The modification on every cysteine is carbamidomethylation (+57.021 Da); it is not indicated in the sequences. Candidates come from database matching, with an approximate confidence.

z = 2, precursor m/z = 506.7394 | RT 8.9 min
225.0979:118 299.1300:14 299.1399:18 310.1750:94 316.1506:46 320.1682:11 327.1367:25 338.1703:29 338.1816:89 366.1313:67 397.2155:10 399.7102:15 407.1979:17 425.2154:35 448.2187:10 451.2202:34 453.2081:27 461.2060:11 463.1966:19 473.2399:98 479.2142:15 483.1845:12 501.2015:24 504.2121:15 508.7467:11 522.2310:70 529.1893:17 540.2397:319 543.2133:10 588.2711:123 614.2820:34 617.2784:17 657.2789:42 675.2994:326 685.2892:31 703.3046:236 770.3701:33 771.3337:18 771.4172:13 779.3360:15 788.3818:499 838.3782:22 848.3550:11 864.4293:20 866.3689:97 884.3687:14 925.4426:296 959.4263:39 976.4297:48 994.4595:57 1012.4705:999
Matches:
#1 SHLSDYYK | almost certain
Mods: none
Elemental formula: C46H65N11O15
Share of listed intensity explained: 87%
Bonds covered: 7 of 7
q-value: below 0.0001
Neutral mass: 1011.464 Da
Peak assignments: b2 at 225.0979, int. YY-CO at 299.1399, y2 at 310.1750, int. LSD at 316.1506, b3-H2O at 320.1682, int. YY at 327.1367, b3 at 338.1816, int. SDY at 366.1313, b4 at 425.2154, int. HLSD at 453.2081, y3 at 473.2399, int. LSDY at 479.2142, b5-H2O at 522.2310, int. SDYY at 529.1893, b5 at 540.2397, y4 at 588.2711, y5 at 675.2994, b6-H2O at 685.2892, b6 at 703.3046, y6-H2O at 770.3701, y6 at 788.3818, a7 at 838.3782, b7-H2O at 848.3550, b7 at 866.3689, y7 at 925.4426, p at 1012.4705

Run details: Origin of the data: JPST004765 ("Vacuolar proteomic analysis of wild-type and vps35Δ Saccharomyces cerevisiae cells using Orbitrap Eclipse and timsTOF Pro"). The origin of the sample is Saccharomyces cerevisiae. The enzyme used for digestion was trypsin.